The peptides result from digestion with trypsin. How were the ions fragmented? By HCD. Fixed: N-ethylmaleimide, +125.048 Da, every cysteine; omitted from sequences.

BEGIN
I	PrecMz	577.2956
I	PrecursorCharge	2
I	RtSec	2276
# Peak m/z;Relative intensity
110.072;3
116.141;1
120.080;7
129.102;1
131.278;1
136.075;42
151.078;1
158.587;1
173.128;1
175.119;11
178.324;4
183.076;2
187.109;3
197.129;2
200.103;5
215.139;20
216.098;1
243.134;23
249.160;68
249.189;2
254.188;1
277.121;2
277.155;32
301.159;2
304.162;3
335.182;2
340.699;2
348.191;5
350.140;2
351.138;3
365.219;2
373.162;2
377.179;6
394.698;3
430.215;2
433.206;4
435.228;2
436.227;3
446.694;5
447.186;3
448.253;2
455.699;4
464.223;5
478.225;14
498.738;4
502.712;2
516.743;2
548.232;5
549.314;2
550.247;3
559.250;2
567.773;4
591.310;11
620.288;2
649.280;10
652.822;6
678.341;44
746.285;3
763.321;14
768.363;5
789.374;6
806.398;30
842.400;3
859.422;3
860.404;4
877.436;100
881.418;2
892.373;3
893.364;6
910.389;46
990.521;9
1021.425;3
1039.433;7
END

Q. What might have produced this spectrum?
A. YLAQSLTSDR, 99%

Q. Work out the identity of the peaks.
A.
* 136.075 = imm Y
* 175.119 = y(1)
* 197.129 = int LT-H2O
* 200.103 = int AQ
* 215.139 = int LT
* 216.098 = int QS
* 249.160 = a(2)
* 277.155 = b(2)
* 348.191 = b(3)
* 377.179 = y(3)
* 394.698 = y(7)-H2O²⁺
* 430.215 = y(8)-H2O²⁺
* 478.225 = y(4)
* 591.310 = y(5)
* 678.341 = y(6)
* 789.374 = y(7)-NH3
* 806.398 = y(7)
* 859.422 = y(8)-H2O
* 860.404 = y(8)-NH3
* 877.436 = y(8)
* 990.521 = y(9)

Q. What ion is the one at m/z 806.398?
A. The peak at m/z 806.398 is y(7): the last 7 residues (QSLTSDR), charge 1+.

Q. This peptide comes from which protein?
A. BY PROTMAP: gi|472587806|gb|EMS25302.1| Sit4-associated protein [Rhodosporidium toruloides NP11] gi|647398866|emb|CDR43112.1| RHTO0S07e08438g1_1 [Rhodosporidium toruloides] (FGENESH: predicted gene_7.282, A0A0K3CLF2, Rhodotorula toruloides), residues 979 to 988 (shared; other genes: 1).

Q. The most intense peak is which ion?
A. m/z 877.436: y(8), the last 8 residues (AQSLTSDR), charge 1+.

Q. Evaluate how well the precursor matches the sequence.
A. Referenced to the computed m/z of 577.2960, the error is -0.7 ppm.